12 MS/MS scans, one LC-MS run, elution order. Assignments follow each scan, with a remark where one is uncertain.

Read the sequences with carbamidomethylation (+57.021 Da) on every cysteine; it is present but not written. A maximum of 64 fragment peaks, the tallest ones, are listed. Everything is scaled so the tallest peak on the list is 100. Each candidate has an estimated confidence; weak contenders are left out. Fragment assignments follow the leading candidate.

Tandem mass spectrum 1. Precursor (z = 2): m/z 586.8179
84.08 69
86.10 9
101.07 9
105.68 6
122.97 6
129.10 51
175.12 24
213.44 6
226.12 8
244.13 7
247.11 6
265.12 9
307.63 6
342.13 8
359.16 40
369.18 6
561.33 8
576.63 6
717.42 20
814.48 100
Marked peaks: 84.08 imm K-NH3, 175.12 y1, 226.12 b2-H2O, 244.13 b2, 342.13 b3-NH3, 359.16 b3, 369.18 int DPGV, 561.33 y5, 717.42 y7, 814.48 y8
First choice: KDDPGVVSVTR (confidence 0.99)
Mods: none
Protein: Transaldolase (tald-1, Q966C7)
Observed mass: 1171.621 Da
Residues whose order the peaks leave open: K1-D2, G5-V6, V7-T10

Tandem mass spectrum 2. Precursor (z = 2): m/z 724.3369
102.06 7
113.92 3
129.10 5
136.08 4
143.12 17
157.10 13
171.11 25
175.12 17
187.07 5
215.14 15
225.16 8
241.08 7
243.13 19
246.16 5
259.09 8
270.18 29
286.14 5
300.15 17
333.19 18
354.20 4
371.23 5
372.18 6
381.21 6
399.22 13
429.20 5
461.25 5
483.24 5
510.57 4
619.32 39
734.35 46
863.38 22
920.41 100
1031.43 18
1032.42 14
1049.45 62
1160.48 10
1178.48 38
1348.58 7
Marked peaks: 102.06 imm E, 129.10 a2, 143.12 int GL-CO, 157.10 b2, 171.11 int GL, 175.12 y1, 187.07 int EG, 215.14 int LE-CO, 241.08 int EE-H2O, 243.13 int LE, 246.16 y2, 259.09 int EE, 270.18 b3, 300.15 int GLE, 333.19 y3, 371.23 a4, 372.18 int LEE, 381.21 b4-H2O, 399.22 b4, 429.20 int GLEE, 461.25 y4, 619.32 y6, 734.35 y7, 863.38 y8, 920.41 y9, 1031.43 y10-H2O, 1032.42 y10-NH3, 1049.45 y10, 1160.48 y11-H2O, 1178.48 y11, 1348.58 y13
First choice: VGLEEGEDGTQSAR (confidence 0.99)
Mods: none
Protein: Patronin (microtubule-binding protein) homolog (ptrn-1, U4PAZ9)
Observed mass: 1446.659 Da
Residues whose order the peaks leave open: G9-T10

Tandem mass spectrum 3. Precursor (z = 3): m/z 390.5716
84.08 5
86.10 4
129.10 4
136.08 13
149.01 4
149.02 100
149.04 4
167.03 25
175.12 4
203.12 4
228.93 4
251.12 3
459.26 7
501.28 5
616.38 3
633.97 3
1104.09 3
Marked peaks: 84.08 imm K-NH3, 86.10 imm L/I, 175.12 y1, 459.26 y4
First choice: KAELVAVAVNR (confidence 0.60)
Observed mass: 1168.693 Da

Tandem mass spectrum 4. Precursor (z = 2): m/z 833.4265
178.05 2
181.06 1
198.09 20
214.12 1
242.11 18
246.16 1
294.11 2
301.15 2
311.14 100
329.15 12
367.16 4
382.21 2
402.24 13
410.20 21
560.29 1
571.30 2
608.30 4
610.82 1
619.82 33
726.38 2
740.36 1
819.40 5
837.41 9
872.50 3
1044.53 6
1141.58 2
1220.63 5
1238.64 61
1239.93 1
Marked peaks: 214.12 a2, 242.11 b2, 301.15 a3, 311.14 b3-H2O, 329.15 b3, 367.16 int PPGD, 402.24 y4, 410.20 b4-H2O, 571.30 y11++, 608.30 int PPGDIQ, 610.82 y12-H2O++, 619.82 y12++, 1044.53 y10, 1141.58 y11, 1220.63 y12-H2O, 1238.64 y12
First choice: (ac)-AQSVPPGDIQTQPGTK (confidence 0.90)
Mods: acetylation on the N-terminus
Observed mass: 1664.838 Da
Residues whose order the peaks leave open: A1-Q2, G7-Q12, P13-K16

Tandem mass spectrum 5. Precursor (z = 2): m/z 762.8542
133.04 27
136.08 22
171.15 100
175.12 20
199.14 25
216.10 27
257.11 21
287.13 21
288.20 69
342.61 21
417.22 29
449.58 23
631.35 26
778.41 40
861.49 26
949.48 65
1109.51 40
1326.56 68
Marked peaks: 133.04 imm C(cam), 171.15 a2, 175.12 y1, 199.14 b2, 417.22 y3, 631.35 y5, 778.41 y6, 949.48 y8, 1109.51 y9, 1326.56 y11
First choice: VVGCCGNFTIQNR (confidence 0.99)
Mods: only the fixed ones
Protein: Probable GMP synthase [glutamine-hydrolyzing] (gmps-1, Q09580)
Observed mass: 1523.694 Da
Residues whose order the peaks leave open: G3-C4, G6-N7, T9-I10, Q11-N12

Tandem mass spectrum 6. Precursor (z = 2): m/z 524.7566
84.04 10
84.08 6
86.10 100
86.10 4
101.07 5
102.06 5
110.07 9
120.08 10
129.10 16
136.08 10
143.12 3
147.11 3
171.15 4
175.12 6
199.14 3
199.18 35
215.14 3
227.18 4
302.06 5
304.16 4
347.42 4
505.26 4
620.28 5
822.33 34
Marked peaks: 86.10 imm L/I, 175.12 y1, 199.18 a2, 227.18 b2, 505.26 y4, 620.28 y5, 822.33 y7
First choice: LISDDGWSR (confidence 0.98)
Mods: none
Observed mass: 1047.499 Da
Residues whose order the peaks leave open: S3-D4, G6-S8

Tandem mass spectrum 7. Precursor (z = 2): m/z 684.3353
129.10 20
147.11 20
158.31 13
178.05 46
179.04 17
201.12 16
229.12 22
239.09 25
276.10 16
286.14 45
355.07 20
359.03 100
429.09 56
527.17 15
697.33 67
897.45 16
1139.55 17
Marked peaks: 129.10 y1-H2O, 147.11 y1, 201.12 a2, 229.12 b2, 286.14 b3, 697.33 y5, 897.45 y7, 1139.55 y10
First choice: IDGANSIYCNLK (confidence 0.90)
Mods: only the fixed ones
Protein: TLDc domain-containing protein (CELE_Y39A3CL.4, A0A8S4QCF9)
Observed mass: 1366.656 Da
Residues whose order the peaks leave open: I1-D2, A4-N5, S6-I7, Y8-L11

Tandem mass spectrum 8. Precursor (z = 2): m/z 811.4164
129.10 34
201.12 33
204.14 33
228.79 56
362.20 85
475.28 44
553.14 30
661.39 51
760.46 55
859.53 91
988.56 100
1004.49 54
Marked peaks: 129.10 y1-H2O, 201.12 int SL, 204.14 y2, 362.20 y4, 475.28 y5, 661.39 y7, 760.46 y8, 859.53 y9, 988.56 y10
First choice: SGSSDSLEVVSVISAGK (confidence 0.90)
Mods: none
Protein: AO13 ankyrin (unc-44, Q17343)
Observed mass: 1620.818 Da
Residues whose order the peaks leave open: S1-L7, S11-V12, S14-A15, G16-K17

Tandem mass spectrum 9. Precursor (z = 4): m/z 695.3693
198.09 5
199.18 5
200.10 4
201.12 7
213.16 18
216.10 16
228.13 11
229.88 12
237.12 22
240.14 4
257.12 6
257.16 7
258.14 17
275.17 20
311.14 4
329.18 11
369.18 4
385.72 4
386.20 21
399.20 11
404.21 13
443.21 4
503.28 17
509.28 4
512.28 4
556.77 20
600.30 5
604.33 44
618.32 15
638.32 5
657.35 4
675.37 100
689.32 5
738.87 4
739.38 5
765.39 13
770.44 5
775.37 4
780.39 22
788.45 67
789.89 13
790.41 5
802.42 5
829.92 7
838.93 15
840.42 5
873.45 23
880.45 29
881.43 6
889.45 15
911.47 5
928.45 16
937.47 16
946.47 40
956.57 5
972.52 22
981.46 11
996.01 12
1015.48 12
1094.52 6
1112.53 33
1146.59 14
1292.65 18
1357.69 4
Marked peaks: 198.09 int TN-H2O, 201.12 int TV, 213.16 b2, 216.10 int TN, 257.16 y2-H2O, 258.14 y2-NH3, 275.17 y2, 329.18 y6-H2O++, 385.72 y7-H2O++, 386.20 y3-H2O, 404.21 y3, 443.21 b4, 503.28 y4, 600.30 int PSTVTN, 604.33 y5, 638.32 b11-NH3++, 657.35 y6-H2O, 675.37 y6, 738.87 b13++, 770.44 y7-H2O, 780.39 b14-H2O++, 788.45 y7, 829.92 b15-H2O++, 838.93 b15++, 880.45 b16-H2O++, 889.45 b16++, 937.47 b17-H2O++, 946.47 b17++, 996.01 b18++, 1292.65 b11
First choice: VLDDVDKQLHEPSTVTNVLATVEQK (confidence 0.99)
Mods: none
Protein: Receptor expression-enhancing protein (yop-1, Q9N4G8)
Observed mass: 2777.448 Da
Residues whose order the peaks leave open: V1-L2, V5-E11, P12-S13, T14-V15, Q24-K25

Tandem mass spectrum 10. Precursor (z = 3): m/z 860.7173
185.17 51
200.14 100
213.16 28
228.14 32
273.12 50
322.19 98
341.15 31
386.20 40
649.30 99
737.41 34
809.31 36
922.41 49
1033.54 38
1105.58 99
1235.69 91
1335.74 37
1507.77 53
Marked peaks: 200.14 a2, 228.14 b2, 322.19 y2, 341.15 int PEN, 649.30 y5, 922.41 y7
First choice: NLGETGFYTTPENAYLCPDDFR (confidence 0.60)
Observed mass: 2579.130 Da

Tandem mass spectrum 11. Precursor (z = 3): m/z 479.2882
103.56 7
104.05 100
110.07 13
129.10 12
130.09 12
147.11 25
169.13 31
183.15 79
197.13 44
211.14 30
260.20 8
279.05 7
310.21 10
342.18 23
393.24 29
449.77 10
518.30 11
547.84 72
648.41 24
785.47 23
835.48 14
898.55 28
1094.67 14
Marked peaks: 104.05 imm M, 110.07 imm H, 129.10 y1-H2O, 130.09 y1-NH3, 147.11 y1, 169.13 int PV-CO, 183.15 int PI-CO, 197.13 int PV, 211.14 int PI, 260.20 y2, 310.21 int IPV, 342.18 b3, 393.24 y7++, 449.77 y8++, 547.84 y10++, 648.41 y6, 785.47 y7, 898.55 y8, 1094.67 y10
First choice: MPIPVIHAFGILK (confidence 0.99)
Mods: none
Protein: Probable fumarate hydratase, mitochondrial (fum-1, O17214)
Observed mass: 1434.843 Da
Residues whose order the peaks leave open: M1-I3, P4-V5, A8-I11

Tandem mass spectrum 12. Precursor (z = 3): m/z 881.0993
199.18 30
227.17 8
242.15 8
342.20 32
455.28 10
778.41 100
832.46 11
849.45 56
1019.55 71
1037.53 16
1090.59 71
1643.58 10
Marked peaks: 199.18 a2, 227.17 b2, 242.15 int AGI, 342.20 b3, 455.28 b4, 778.41 y6, 849.45 y7, 1019.55 y9, 1090.59 y10
First choice: IIDLSSFDSEEDTVAGIAPEYITR (confidence 0.90)
Mods: none
Protein: Major facilitator superfamily associated domain-containing protein (mfsd-6, Q95Y88)
Observed mass: 2640.276 Da
Residues whose order the peaks leave open: S5-V14, G16-I17, P19-R24

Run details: The biological material was derived from Caenorhabditis elegans. Young adult worms sonicated in PTS buffer; biotinylated proteins enriched on streptavidin agarose; reduced, alkylated, trypsin digested, detergent removed, C18 desalted. The proteins underwent trypsin digestion. Instrument and fragmentation method: Q Exactive HF, HCD.